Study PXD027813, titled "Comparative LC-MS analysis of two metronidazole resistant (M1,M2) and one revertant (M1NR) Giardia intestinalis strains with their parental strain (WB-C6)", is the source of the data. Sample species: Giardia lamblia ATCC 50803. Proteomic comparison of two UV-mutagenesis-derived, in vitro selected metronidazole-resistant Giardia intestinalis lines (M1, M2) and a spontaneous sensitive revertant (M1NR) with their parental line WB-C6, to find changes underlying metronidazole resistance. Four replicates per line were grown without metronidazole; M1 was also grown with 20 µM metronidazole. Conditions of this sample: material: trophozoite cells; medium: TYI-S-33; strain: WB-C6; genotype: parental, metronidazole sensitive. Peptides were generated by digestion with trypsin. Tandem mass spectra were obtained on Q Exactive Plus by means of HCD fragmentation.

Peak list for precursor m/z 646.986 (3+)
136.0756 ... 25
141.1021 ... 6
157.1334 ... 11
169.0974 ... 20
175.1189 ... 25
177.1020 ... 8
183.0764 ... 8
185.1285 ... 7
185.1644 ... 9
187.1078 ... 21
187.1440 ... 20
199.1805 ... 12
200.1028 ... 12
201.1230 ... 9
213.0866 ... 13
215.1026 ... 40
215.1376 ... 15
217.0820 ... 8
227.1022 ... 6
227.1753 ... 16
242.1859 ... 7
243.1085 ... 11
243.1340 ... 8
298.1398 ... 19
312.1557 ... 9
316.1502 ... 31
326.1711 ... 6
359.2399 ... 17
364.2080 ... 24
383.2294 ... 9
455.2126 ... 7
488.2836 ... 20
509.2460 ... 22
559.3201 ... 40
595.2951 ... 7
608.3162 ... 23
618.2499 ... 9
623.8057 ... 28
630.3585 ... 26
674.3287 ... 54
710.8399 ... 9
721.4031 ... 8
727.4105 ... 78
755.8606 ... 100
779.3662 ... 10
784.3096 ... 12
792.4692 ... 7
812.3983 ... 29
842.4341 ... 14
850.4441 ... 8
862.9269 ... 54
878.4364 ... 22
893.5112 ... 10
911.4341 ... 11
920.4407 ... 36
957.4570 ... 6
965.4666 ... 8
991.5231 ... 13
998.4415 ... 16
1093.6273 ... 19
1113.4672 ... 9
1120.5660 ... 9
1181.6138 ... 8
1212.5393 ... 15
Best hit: VDTLYTGPLDDPAAEAIR with a sodium ion in place of a proton (+21.982 Da) (unlocalised) (0.90)
Protein: Elongation factor 2 (GL50803_0017570, A8BU59)
Residues: 401-418
Organism: Giardia intestinalis
Neutral mass: 1937.936 Da
Interpreted peaks: 175.1189 (y1 +R) | 359.2399 (y3 +AI) | 488.2836 (y4 +E) | 559.3201 (y5 +A) | 630.3585 (y6 +A) | 727.4105 (y7 +P) | 364.2080 (y7++) | 842.4341 (y8 +D) | 595.2951 (y11++ +PLD(+21.98)) | 623.8057 (y12++ +G) | 674.3287 (y13++ +T) | 755.8606 (y14++ +Y) | 812.3983 (y15++ +L) | 862.9269 (y16++ +T) | 920.4407 (y17++ +D) | 215.1026 (b2 +VD) | 316.1502 (b3 +T) | 1212.5393 (b11) | 911.4341 (y17-H2O++) | 298.1398 (b3-H2O) | 187.1078 (a2) | 141.1021 (int. PA-CO) | 157.1334 (int. AI-CO) | 169.0974 (int. PA) | 185.1285 (int. AI) | 187.1440 (int. TL-CO) | 213.0866 (int. DP) | 215.1376 (int. TL) | 217.0820 (int. DT) | 136.0756 (Imm-Y)